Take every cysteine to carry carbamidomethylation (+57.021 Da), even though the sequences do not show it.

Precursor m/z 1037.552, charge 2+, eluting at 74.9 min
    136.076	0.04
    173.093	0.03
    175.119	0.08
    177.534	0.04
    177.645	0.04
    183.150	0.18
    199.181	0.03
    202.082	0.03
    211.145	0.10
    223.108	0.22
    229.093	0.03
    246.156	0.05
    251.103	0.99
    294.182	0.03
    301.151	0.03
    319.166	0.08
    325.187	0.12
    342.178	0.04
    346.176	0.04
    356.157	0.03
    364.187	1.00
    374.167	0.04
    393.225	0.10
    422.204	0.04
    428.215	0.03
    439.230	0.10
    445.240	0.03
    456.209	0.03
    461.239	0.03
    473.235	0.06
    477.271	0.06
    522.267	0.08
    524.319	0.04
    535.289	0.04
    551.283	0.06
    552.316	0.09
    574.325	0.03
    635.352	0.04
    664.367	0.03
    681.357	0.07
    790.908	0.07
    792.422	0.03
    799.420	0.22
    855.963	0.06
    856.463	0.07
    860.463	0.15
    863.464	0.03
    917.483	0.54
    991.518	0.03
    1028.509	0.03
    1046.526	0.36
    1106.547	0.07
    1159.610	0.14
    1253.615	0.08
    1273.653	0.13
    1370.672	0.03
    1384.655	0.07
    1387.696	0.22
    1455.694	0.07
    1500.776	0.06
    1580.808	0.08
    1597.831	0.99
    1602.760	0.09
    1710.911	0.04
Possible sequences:
1) SYLLPINNLEGPQLEFAR (high)
Matched intensity: 84%; Cleavages seen: 15 of 17; Observed mass: 2073.089 Da
Assigned peaks: b3 = 364.187; b2 = 251.103; y14 = 1597.831; y8 = 917.483; y9 = 1046.526; y14++ = 799.420; y12 = 1387.696; a2 = 223.108; LP-CO internal = 183.150; y7 = 860.463; y10 = 1159.610; y11 = 1273.653; PIN internal = 325.187; LP internal = 211.145; y3 = 393.225; PINN internal = 439.230; PINNL internal = 552.316; y4 = 522.267; y14-NH3 = 1580.808; y1 = 175.119; y15++ isotope = 856.463; y14-NH3++ = 790.908; PINNLE internal = 681.357; b4 = 477.271; y15++ = 855.963; y13 = 1500.776; y2 = 246.156; y5 = 635.352; INN internal = 342.178; b3-H2O = 346.176; y15 = 1710.911; imm. Y = 136.076; y12-NH3 = 1370.672; NN internal = 229.093; y9-H2O = 1028.509; LEFA internal = 461.239; b5 = 574.325
Further peaks fit a co-eluting peptide: ATSNVFAMFDQAQIQEFK (2+, m/z 1038.00): b2 = 173.093; y2 = 294.182; b4 = 374.167; b5 = 473.235; y4 = 551.283; y5 = 664.367; y6 = 792.422; y7 = 863.464; y8 = 991.518; y9 = 1106.547; y10 = 1253.615; y11 = 1384.655; y12 = 1455.694; y13 = 1602.760

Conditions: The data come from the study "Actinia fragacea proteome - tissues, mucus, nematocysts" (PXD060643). The analysed material came from Actinia fragacea. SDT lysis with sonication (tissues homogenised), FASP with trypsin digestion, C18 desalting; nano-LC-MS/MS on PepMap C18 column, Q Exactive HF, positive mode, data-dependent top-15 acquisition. Sample conditions: extract: SDT buffer protein extract, trypsin digest. The sample was digested using trypsin. Mass spectrometer: Q Exactive HF. Fragmentation method: HCD.